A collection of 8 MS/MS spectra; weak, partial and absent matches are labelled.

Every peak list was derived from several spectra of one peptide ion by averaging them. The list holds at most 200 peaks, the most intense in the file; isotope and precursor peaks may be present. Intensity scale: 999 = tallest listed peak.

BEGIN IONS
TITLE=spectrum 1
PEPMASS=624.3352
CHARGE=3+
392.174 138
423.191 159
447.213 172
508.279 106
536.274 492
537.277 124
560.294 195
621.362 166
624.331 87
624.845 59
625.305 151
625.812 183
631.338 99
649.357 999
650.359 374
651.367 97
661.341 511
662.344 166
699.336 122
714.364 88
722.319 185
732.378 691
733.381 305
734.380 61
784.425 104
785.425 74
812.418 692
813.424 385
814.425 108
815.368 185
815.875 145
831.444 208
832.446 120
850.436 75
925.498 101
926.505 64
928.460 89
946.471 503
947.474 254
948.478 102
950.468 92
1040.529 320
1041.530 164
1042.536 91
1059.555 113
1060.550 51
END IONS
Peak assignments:
mz,ion
447.213,y4
560.294,y5
661.341,y6
732.378,y7
831.444,y8
946.471,y9
1059.555,y10
423.191,b4
536.274,b5
649.357,b6
812.418,b7
925.498,b8
1040.529,b9
714.364,y7-H2O
928.460,y9-H2O
508.279,a5
621.362,a6
784.425,a7
624.331,precursor^3+
392.174,internal YID
537.277,b5 isotope
650.359,b6 isotope
651.367,b6 2nd isotope
662.344,y6 isotope
733.381,y7 isotope
734.380,y7 2nd isotope
785.425,a7 isotope
813.424,b7 isotope
814.425,b7 2nd isotope
832.446,y8 isotope
926.505,b8 isotope
947.474,y9 isotope
948.478,y9 2nd isotope
1041.530,b9 isotope
1042.536,b9 2nd isotope
1060.550,y10 isotope
Best hit: LHGDLIYIDVATLEGNK 99%
Theoretical neutral mass: 1869.9836 Da | Order not shown by the fragments: L1-D4, E14-K17

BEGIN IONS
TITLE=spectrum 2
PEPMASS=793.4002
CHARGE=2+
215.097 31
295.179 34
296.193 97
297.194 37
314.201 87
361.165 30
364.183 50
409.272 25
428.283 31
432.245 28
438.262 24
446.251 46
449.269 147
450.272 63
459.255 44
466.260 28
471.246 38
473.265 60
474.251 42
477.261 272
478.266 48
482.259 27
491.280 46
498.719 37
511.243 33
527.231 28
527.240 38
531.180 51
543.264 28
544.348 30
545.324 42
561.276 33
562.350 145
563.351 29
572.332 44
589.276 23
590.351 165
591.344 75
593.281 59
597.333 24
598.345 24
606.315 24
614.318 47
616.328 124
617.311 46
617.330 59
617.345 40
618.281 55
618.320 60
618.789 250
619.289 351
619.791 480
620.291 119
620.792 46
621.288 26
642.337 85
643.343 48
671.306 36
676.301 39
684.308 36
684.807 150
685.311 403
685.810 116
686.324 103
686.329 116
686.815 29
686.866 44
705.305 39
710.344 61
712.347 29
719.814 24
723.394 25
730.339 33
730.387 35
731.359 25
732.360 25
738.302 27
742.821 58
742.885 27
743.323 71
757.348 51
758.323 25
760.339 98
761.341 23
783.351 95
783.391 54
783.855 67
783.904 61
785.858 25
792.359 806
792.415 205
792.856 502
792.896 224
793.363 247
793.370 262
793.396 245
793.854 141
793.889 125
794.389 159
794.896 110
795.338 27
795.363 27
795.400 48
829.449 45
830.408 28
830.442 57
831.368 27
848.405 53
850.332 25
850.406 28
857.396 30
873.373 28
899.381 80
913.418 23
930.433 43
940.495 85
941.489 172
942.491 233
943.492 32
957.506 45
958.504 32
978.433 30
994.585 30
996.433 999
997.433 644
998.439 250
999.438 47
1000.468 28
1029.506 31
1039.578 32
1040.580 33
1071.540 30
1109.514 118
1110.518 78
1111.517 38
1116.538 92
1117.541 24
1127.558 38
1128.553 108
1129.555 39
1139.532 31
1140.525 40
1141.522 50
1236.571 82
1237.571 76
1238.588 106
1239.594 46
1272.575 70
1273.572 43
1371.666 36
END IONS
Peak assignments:
mz,ion
466.260,y4
899.381,y8
996.433,y9
498.719,y9^2+
1109.514,y10
1272.575,y11
686.329,y12^2+
314.201,b3
477.261,b4
590.351,b5
978.433,y9-H2O
296.193,b3-H2O
459.255,b4-H2O
572.332,b5-H2O
449.269,a4
562.350,a5
793.396,precursor^2+
364.183,internal TVY
473.265,internal VYIP
531.180,internal PSAC(+57.02)D
297.194,b3-H2O isotope
450.272,a4 isotope
478.266,b4 isotope
563.351,a5 isotope
591.344,b5 isotope
793.889,precursor^2+ isotope
794.389,precursor^2+ 2nd isotope
794.896,precursor^2+ 3rd isotope
997.433,y9 isotope
998.439,y9 2nd isotope
999.438,y9 3rd isotope
1110.518,y10 isotope
1111.517,y10 2nd isotope
1273.572,y11 isotope
Best hit: LTVYIPSAC(+57.02)DVGYK 90%
Theoretical neutral mass: 1584.7858 Da | Order not shown by the fragments: L1-T2, S7-D10, V11-K14

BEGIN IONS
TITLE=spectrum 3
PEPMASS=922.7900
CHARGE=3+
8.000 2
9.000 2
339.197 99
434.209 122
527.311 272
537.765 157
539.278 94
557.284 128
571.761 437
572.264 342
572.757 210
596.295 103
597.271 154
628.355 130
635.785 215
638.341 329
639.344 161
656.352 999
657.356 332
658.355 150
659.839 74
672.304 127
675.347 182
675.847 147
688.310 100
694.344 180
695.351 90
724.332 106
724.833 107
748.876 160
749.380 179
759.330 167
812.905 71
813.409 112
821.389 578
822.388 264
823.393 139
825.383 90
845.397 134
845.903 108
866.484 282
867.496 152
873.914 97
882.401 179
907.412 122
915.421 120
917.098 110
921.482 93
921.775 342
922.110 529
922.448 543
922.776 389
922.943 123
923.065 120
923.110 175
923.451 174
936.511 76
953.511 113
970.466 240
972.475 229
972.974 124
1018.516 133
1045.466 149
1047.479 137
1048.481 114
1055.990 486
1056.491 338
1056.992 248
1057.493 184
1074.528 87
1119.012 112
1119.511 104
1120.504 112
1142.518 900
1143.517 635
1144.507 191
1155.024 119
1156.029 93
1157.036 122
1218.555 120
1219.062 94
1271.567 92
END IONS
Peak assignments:
mz,ion
434.209,y3
597.271,y4
825.383,y6
882.401,y7
1045.466,y8
1142.518,y9
571.761,y9^2+
635.785,y10^2+
907.412,y15^2+
1055.990,y18^2+
1120.504,y19^2+
527.311,b6
656.352,b7
866.484,b9
953.511,b10
1047.479,y18-NH3^2+
339.197,b4-H2O
638.341,b7-H2O
628.355,a7
917.098,precursor-NH3^3+
922.776,precursor^3+
572.264,y9^2+ isotope
572.757,y9^2+ 2nd isotope
639.344,b7-H2O isotope
657.356,b7 isotope
658.355,b7 2nd isotope
867.496,b9 isotope
923.110,precursor^3+ isotope
923.451,precursor^3+ 2nd isotope
1056.491,y18^2+ isotope
1056.992,y18^2+ 2nd isotope
1057.493,y18^2+ 3rd isotope
1143.517,y9 isotope
1144.507,y9 2nd isotope
Best hit: LGSVVAEPISGPNQFQPYGDLYVC(+57.02)R 90%
Theoretical neutral mass: 2765.3483 Da | Order not shown by the fragments: L1-A6, P8-I9, G11-F15, D20-L21, V23-R25

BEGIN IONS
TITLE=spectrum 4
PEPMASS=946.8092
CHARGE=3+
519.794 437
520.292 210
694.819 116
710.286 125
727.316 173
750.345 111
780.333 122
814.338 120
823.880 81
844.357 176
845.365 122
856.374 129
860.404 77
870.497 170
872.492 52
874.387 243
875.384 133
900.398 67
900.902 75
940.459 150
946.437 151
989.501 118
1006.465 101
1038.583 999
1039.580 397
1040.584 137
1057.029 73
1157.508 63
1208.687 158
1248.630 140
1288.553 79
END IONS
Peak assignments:
mz,ion
870.497,y8
1038.583,y10
519.794,y10^2+
1208.687,y12
727.316,b7
874.387,b8
1157.508,b10
1288.553,b11
710.286,b7-NH3
856.374,b8-H2O
520.292,y10^2+ isotope
875.384,b8 isotope
1039.580,y10 isotope
1040.584,y10 2nd isotope
Best hit: NTEGPVEFPWMVDGAGLPANASQLLPK 90%
Theoretical neutral mass: 2837.4058 Da | Order not shown by the fragments: N1-E7, P9-W10, V12-A15, G16-L17, P18-A19, N20-K27

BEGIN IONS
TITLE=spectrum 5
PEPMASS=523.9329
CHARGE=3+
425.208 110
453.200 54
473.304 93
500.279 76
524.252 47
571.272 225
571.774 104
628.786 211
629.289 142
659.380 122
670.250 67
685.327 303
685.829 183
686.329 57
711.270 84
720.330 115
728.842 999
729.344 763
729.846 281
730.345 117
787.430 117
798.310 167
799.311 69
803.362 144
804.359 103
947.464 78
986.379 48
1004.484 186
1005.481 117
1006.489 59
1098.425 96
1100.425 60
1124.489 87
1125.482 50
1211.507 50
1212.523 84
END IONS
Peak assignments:
mz,ion
473.304,y4
659.380,y5
787.430,y6
947.464,y7
1004.484,y8
571.272,y9^2+
628.786,y10^2+
685.327,y11^2+
728.842,y12^2+
1211.507,b10
720.330,y12-NH3^2+
453.200,internal SIDH
571.774,y9^2+ isotope
629.289,y10^2+ isotope
685.829,y11^2+ isotope
686.329,y11^2+ 2nd isotope
729.344,y12^2+ isotope
729.846,y12^2+ 2nd isotope
730.345,y12^2+ 3rd isotope
1005.481,y8 isotope
1006.489,y8 2nd isotope
Best hit: LSIDHGC(+57.02)QWNLVK 99%
Theoretical neutral mass: 1568.7769 Da | Order not shown by the fragments: L11-K13

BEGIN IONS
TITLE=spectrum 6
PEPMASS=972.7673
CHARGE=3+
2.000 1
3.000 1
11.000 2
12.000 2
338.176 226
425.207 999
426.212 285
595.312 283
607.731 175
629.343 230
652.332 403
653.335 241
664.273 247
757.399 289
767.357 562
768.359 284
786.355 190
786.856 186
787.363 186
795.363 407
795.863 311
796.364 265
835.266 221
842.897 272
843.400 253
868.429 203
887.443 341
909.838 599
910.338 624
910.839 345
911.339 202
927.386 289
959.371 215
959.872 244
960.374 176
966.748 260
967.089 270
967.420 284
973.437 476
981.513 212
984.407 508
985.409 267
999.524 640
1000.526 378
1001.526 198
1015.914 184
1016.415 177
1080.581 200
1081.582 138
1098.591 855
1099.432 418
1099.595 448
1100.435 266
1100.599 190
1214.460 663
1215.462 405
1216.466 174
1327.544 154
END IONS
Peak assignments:
mz,ion
338.176,y2
425.207,y3
595.312,y5
652.332,y6
767.357,y7
927.386,y8
984.407,y9
1099.432,y10
1214.460,y11
607.731,y11^2+
1327.544,y12
664.273,y12^2+
909.838,y16^2+
959.371,y17^2+
1015.914,y18^2+
629.343,b6
757.399,b7
999.524,b9
1098.591,b10
868.429,b8-H2O
981.513,b9-H2O
1080.581,b10-H2O
966.748,precursor-H2O^3+
426.212,y3 isotope
653.335,y6 isotope
768.359,y7 isotope
910.338,y16^2+ isotope
910.839,y16^2+ 2nd isotope
911.339,y16^2+ 3rd isotope
959.872,y17^2+ isotope
960.374,y17^2+ 2nd isotope
967.089,precursor-H2O^3+ isotope
967.420,precursor-H2O^3+ 2nd isotope
985.409,y9 isotope
1000.526,b9 isotope
1001.526,b9 2nd isotope
1016.415,y18^2+ isotope
1081.582,b10-H2O isotope
1099.595,b10 isotope
1100.435,y10 isotope
1100.599,b10 2nd isotope
1215.462,y11 isotope
1216.466,y11 2nd isotope
Best hit: LVSLSEQELVDC(+57.02)DTLDDGC(+57.02)DGGISYR 99%
Theoretical neutral mass: 2915.2801 Da | Order not shown by the fragments: L1-E6, D11-T14, G22-I23, Y25-R26

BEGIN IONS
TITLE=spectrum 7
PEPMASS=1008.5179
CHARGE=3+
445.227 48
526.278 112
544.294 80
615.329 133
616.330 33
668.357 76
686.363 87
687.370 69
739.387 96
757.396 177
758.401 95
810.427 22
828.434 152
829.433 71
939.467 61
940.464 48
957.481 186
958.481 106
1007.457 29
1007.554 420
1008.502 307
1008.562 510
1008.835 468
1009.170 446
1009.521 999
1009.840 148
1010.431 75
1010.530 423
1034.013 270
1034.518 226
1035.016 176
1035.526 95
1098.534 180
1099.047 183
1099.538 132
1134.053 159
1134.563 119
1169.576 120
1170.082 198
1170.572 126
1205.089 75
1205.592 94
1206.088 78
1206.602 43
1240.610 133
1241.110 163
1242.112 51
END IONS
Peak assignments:
mz,ion
1034.013,y21^2+
1098.534,y22^2+
1134.053,y23^2+
1169.576,y24^2+
1205.089,y25^2+
1240.610,y26^2+
445.227,b4
544.294,b5
615.329,b6
686.363,b7
757.396,b8
828.434,b9
957.481,b10
526.278,b5-H2O
668.357,b7-H2O
739.387,b8-H2O
810.427,b9-H2O
939.467,b10-H2O
1008.502,precursor^3+
616.330,b6 isotope
687.370,b7 isotope
758.401,b8 isotope
829.433,b9 isotope
940.464,b10-H2O isotope
958.481,b10 isotope
1008.835,precursor^3+ isotope
1009.170,precursor^3+ 2nd isotope
1034.518,y21^2+ isotope
1035.016,y21^2+ 2nd isotope
1035.526,y21^2+ 3rd isotope
1099.047,y22^2+ isotope
1099.538,y22^2+ 2nd isotope
1134.563,y23^2+ isotope
1170.082,y24^2+ isotope
1170.572,y24^2+ 2nd isotope
1205.592,y25^2+ isotope
1206.088,y25^2+ 2nd isotope
1206.602,y25^2+ 3rd isotope
1241.110,y26^2+ isotope
Best hit: LTETVAAAAEPPAIQISRPDSGQAGAASSTR 60%; or other 40%

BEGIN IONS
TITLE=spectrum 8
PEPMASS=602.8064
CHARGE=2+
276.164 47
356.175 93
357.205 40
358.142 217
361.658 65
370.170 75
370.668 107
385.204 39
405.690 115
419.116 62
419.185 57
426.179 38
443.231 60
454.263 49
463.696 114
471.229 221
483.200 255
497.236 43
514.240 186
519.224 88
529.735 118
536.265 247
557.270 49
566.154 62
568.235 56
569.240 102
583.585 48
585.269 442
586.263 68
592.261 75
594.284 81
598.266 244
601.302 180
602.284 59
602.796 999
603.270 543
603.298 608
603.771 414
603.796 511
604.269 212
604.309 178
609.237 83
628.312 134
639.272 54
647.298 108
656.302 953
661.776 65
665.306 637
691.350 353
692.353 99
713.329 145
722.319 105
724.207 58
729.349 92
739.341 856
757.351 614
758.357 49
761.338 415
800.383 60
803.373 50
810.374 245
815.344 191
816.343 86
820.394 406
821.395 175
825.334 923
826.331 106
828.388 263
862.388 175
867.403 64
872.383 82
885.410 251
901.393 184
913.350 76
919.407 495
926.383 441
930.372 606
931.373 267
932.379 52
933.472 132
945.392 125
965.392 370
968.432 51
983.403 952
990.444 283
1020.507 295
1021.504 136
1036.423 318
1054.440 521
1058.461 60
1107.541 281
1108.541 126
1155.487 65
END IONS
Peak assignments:
mz,ion
691.350,y7
820.394,y8
933.472,y9
1020.507,y10
1107.541,y11
385.204,b4
514.240,b5
757.351,b8
872.383,b9
1058.461,b11
803.373,y8-NH3
739.341,b8-H2O
357.205,a4
594.284,precursor-NH3^2+
602.796,precursor^2+
603.298,precursor^2+ isotope
603.796,precursor^2+ 2nd isotope
692.353,y7 isotope
758.357,b8 isotope
821.395,y8 isotope
1021.504,y10 isotope
1108.541,y11 isotope
Best hit: PSSLESGVDVSK 99%
Theoretical neutral mass: 1203.5983 Da | Order not shown by the fragments: S6-V8, V10-S11

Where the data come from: The origin of the sample is Zea mays. Fragmentation mode: CID.